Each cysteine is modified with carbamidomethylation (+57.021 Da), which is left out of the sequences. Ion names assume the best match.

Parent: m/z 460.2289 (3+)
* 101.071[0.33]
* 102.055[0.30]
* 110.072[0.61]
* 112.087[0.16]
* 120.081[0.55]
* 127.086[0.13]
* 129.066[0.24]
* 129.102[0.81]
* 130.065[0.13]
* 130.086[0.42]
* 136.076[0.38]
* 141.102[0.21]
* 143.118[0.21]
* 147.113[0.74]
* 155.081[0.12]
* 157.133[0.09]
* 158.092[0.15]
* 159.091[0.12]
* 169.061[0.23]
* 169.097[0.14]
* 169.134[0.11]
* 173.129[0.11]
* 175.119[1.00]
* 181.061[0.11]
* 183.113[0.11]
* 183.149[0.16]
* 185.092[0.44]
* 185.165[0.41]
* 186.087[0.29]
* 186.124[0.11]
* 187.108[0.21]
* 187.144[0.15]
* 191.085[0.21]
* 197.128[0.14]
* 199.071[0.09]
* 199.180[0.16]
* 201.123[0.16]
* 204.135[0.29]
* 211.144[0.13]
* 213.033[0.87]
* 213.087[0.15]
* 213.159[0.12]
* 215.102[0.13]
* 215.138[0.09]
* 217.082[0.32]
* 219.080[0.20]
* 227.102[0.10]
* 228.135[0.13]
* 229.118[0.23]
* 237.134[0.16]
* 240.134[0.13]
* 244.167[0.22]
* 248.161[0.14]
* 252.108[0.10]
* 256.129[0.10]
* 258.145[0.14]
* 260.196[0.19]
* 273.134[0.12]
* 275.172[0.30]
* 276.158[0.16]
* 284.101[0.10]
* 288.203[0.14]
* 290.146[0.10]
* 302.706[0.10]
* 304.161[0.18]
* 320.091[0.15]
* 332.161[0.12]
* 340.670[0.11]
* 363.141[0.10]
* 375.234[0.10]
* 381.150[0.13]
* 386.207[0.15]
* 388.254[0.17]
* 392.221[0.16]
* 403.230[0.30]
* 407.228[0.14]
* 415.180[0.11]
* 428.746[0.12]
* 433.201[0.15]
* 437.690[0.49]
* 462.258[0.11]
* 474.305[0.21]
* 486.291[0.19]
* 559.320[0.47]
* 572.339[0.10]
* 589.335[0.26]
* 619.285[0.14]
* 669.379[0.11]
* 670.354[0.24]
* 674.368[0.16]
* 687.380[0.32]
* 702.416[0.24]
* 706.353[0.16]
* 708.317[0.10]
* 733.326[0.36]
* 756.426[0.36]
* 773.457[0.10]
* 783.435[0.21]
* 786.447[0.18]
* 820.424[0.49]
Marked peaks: y(1) +R = 175.12; y(2) +D = 290.15; y(3) +L = 403.23; y(5) +GV = 559.32; y(6) +Q = 687.38; y(7) +V = 786.45; y(8)^2 +H = 462.26; b(2) +DP = 213.09; y(1)-NH3 = 158.09; y(3)-NH3 = 386.21; y(6)-NH3 = 670.35; a(2) = 185.09; imm(Q) = 101.07; imm(E) = 102.06; imm(H) = 110.07; imm(R-NH3) = 112.09
Leading candidate: DPENHVQGVLDR
How sure: very strong, 99%
Could also be: none in contention
Modifications: none | Calculated monoisotopic mass: 1377.6637 Da | Precursor error: +0.9 ppm | Bond coverage: 8 of 11 | Organism: Caenorhabditis elegans | Neutral mass: 1377.665 Da | Residues the ladder does not order: D1-P2, E3-N4, G8-V9
Apparently also in the isolation window: M[Oxidation]ALDVVTR, charge 2, m/z 460.75; its peaks: b(2) = 219.08; y(3) = 375.23; y(4) = 474.31; y(6) = 702.42; y(7) = 773.46

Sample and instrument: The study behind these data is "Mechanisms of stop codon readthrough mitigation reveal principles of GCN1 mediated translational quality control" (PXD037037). The study's record names Caenorhabditis elegans and Homo sapiens. For digestion, trypsin was used. Acquisition details: instrument Q Exactive HF, fragmentation HCD.